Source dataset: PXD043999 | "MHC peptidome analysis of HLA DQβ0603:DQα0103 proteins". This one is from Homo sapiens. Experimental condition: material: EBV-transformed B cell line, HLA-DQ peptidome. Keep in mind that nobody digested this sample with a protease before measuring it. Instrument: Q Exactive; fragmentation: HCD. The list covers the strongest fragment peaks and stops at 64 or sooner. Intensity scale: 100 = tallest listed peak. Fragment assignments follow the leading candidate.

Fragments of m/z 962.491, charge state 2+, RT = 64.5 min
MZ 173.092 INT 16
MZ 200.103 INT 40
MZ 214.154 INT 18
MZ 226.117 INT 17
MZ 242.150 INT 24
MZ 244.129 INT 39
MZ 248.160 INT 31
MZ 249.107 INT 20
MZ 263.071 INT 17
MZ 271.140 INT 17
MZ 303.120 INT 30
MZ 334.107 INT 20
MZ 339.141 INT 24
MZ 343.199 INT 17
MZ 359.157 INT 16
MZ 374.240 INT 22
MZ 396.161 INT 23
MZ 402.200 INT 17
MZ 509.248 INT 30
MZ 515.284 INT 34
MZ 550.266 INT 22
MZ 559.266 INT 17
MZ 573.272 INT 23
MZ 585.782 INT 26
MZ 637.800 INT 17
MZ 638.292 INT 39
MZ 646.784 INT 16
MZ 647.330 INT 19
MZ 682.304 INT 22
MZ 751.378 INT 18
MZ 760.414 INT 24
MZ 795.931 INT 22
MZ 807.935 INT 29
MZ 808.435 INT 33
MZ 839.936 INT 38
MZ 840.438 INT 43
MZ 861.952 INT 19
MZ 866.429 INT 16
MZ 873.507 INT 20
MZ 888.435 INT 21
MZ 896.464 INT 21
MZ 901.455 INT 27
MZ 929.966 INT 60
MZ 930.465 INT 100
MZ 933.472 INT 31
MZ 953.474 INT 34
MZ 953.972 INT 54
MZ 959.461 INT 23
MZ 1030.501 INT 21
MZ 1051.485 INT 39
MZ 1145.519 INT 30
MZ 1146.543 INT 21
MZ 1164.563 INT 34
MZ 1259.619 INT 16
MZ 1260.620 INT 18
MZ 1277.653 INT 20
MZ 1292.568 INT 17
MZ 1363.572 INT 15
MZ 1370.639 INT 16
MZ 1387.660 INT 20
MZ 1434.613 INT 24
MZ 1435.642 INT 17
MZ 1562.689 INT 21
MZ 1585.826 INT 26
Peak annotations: b3 339.141, y3 374.240, b4 396.161, internal GTDK 402.200, b5 509.248, b6 638.292, y6 647.330, b7 751.378, y7 760.414, b16(2+) 839.936, b16(2+) M+1 840.438, y16(2+) 861.952, y8 873.507, b17(2+) 896.464, parent-H2O(2+) 953.474, parent-NH3(2+) 953.972, b10 1051.485, b11-H2O 1146.543, b11 1164.563, b12-H2O 1259.619, b12-NH3 1260.620, b12 1277.653, y15 1585.826
Assignment: NSHGLELNADILGTDKIN
Confidence in the match: firm
Modified residues: none | Calculated mass: 1922.9698 Da | Share of listed intensity explained: 37% | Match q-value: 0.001 | Source protein: Apolipoprotein B-100 (APOB, P04114) | Protein positions: 1620-1637 | Precursor neutral mass: 1922.967 Da